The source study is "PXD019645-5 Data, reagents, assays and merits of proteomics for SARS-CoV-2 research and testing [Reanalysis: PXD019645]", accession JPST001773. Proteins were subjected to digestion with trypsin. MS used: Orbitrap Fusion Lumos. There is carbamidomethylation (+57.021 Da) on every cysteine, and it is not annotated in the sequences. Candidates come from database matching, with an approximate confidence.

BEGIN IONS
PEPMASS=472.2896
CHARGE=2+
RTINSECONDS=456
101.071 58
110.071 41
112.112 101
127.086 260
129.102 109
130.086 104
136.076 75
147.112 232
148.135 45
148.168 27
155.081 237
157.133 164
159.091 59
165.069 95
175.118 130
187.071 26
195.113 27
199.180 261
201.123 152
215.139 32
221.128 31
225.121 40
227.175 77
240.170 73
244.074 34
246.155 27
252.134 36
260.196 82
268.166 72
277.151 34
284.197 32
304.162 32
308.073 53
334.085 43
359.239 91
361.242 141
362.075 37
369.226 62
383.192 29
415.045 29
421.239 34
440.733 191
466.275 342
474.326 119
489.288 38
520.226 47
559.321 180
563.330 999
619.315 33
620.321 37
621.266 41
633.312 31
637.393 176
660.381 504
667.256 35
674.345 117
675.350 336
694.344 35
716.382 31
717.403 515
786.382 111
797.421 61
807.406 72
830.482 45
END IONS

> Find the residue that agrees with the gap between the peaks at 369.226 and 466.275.
Peak-to-peak difference 97.049; matches proline (P), residue mass 97.053.

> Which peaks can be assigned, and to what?
175.118 (y1) | 369.226 (y3) | 466.275 (y4) | 563.330 (y5) | 660.381 (y6) | 717.403 (y7) | 830.482 (y8) | 227.175 (b2) | 284.197 (b3) | 199.180 (a2) | 252.134 (int GPP) | 268.166 (int LGP)

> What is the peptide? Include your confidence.
LLGPPPPPR - 99%